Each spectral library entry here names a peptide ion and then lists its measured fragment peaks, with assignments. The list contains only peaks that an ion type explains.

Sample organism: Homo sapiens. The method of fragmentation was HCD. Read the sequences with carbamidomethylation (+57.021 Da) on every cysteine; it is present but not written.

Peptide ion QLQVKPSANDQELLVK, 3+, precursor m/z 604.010
{129.103, 99} y(1)-H2O+
{130.087, 50} y(1)-NH3+
{147.113, 77} y(1)+
{185.165, 50} LV-CO internal
{213.160, 21} LV internal
{214.155, 34} a(2)+
{215.140, 83} EL-CO internal
{224.140, 41} b(2)-H2O+
{225.124, 27} b(2)-NH3+
{228.170, 19} y(2)-H2O+
{242.151, 26} b(2)+
{243.135, 15} EL internal
{246.182, 56} y(2)+
{352.199, 46} b(3)-H2O+
{353.182, 100} b(3)-NH3+
{359.267, 25} y(3)+
{384.226, 19} KPSA internal
{451.267, 45} b(4)-H2O+
{452.259, 16} b(4)-NH3+
{472.350, 24} y(4)+
{485.199, 17} PSAND internal
{598.007, 17} precursor-H2O+++
{601.392, 27} y(5)+
{607.324, 23} y(11)++
{660.831, 14} b(12)-H2O++
{661.332, 17} b(12)-NH3++
{671.376, 19} y(12)++
{712.432, 23} y(6)-NH3+
{717.371, 14} b(13)-H2O++
{729.459, 23} y(6)+
{844.479, 25} y(7)+
{958.519, 15} y(8)+
{1116.601, 13} y(10)+
{1213.653, 31} y(11)+
How sure: 99%

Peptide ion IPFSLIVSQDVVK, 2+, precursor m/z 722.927
{120.081, 46} Imm-F
{129.103, 26} y(1)-H2O+
{130.086, 13} y(1)-NH3+
{147.113, 28} y(1)+
{183.149, 41} a(2)+
{201.124, 13} SL internal
{211.145, 44} b(2)+
{217.134, 58} PF-CO internal
{229.155, 9} y(2)-NH3+
{245.129, 41} PF internal
{246.182, 30} y(2)+
{314.150, 31} PFS-H2O internal
{331.123, 10} SQD internal
{332.160, 37} PFS internal
{345.250, 16} y(3)+
{427.234, 39} b(4)-H2O+
{430.192, 14} VSQD internal
{445.244, 38} b(4)+
{460.278, 10} y(4)+
{540.322, 11} b(5)-H2O+
{558.329, 16} b(5)+
{666.381, 9} y(12)++
{671.410, 9} b(6)+
{675.367, 88} y(6)+
{774.437, 100} y(7)+
{887.520, 87} y(8)+
{1000.607, 33} y(9)+
{1087.634, 64} y(10)+
{1234.710, 42} y(11)+
How sure: 99%

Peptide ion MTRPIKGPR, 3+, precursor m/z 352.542
{74.060, 7} Imm-T
{84.081, 32} Imm-K-NH3
{86.097, 26} Imm-L/I
{104.053, 52} Imm-M
{112.087, 3} Imm-R-NH3
{136.589, 3} y(2)++
{155.081, 3} GP internal
{157.108, 2} y(1)-H2O+
{158.091, 3} y(1)-NH3+
{165.100, 3} y(3)++
{175.118, 24} y(1)+
{205.099, 3} a(2)+
{220.634, 2} y(4)-NH3++
{255.145, 4} y(2)-NH3+
{258.155, 3} TR internal
{272.171, 17} y(2)+
{312.166, 4} y(3)-NH3+
{329.192, 34} y(3)+
{334.214, 4} y(6)++
{389.194, 5} b(3)+
{412.266, 12} y(7)++
{453.783, 5} y(8)-H2O++
{454.282, 9} y(8)-NH3++
{457.288, 17} y(4)+
{462.789, 100} y(8)++
{486.246, 3} b(4)+
{495.341, 2} RPIK internal
{571.336, 9} a(5)+
{599.332, 6} b(5)+
{667.421, 13} y(6)+
How sure: 99%

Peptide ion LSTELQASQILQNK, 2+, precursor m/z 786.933
{101.072, 19} Imm-Q
{129.103, 44} y(1)-H2O+
{130.087, 13} y(1)-NH3+
{147.113, 23} y(1)+
{173.129, 18} a(2)+
{183.113, 9} b(2)-H2O+
{201.124, 29} b(2)+
{213.087, 14} TE-H2O internal
{215.139, 11} EL-CO internal
{231.098, 34} TE internal
{242.150, 26} LQ internal
{243.134, 10} EL internal
{261.156, 56} y(2)+
{284.161, 33} b(3)-H2O+
{300.119, 16} STE-H2O internal
{318.130, 17} STE internal
{326.171, 11} TEL-H2O internal
{344.182, 14} TEL internal
{371.205, 21} y(3)-H2O+
{372.188, 26} y(3)-NH3+
{389.215, 39} y(3)+
{400.219, 10} LQAS internal
{403.221, 10} a(4)+
{413.204, 28} b(4)-H2O+
{431.214, 40} b(4)+
{502.299, 66} y(4)+
{516.303, 13} a(5)+
{544.298, 13} b(5)+
{615.383, 28} y(5)+
{830.475, 72} y(7)+
{901.511, 100} y(8)+
{958.488, 9} b(9)+
{1012.546, 40} y(9)-NH3+
{1029.570, 73} y(9)+
{1142.655, 43} y(10)+
{1271.699, 12} y(11)+
How sure: 99%

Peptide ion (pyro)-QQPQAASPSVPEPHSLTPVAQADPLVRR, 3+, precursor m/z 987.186
{175.119, 7} y(1)+
{198.124, 4} QP-CO internal
{225.099, 3} HS internal
{226.119, 48} QP internal
{240.098, 4} b(2)+
{297.156, 32} PQA internal
{320.717, 30} y(5)++
{337.151, 5} b(3)+
{354.178, 7} QPQ internal
{368.194, 22} PQAA internal
{437.216, 11} a(4)+
{455.226, 18} PQAAS internal
{465.210, 33} b(4)+
{513.296, 3} y(9)++
{536.248, 53} b(5)+
{607.285, 20} b(6)+
{611.359, 9} y(11)++
{640.427, 41} y(5)+
{661.882, 5} y(12)++
{676.307, 4} b(7)-H2O+
{694.317, 8} b(7)+
{761.941, 5} y(14)++
{878.997, 20} y(16)++
{879.499, 24} y(16)++ iso1
{907.492, 12} y(26)+++
{907.825, 36} y(26)+++ iso1
{981.517, 5} precursor-NH3+++
{992.044, 49} y(18)++
{992.546, 74} y(18)++ iso1
{1041.586, 3} y(19)++
{1085.093, 6} y(20)++
{1125.112, 3} y(21)-NH3++
{1133.622, 55} y(21)++
{1134.122, 100} y(21)++ iso1
{1168.630, 5} y(22)-NH3++
{1177.138, 34} y(22)++
{1177.639, 61} y(22)++ iso1
{1204.154, 3} y(23)-NH3++
{1212.655, 18} y(23)++
{1213.157, 42} y(23)++ iso1
{1248.175, 11} y(24)++
{1248.677, 24} y(24)++ iso1
How sure: 99%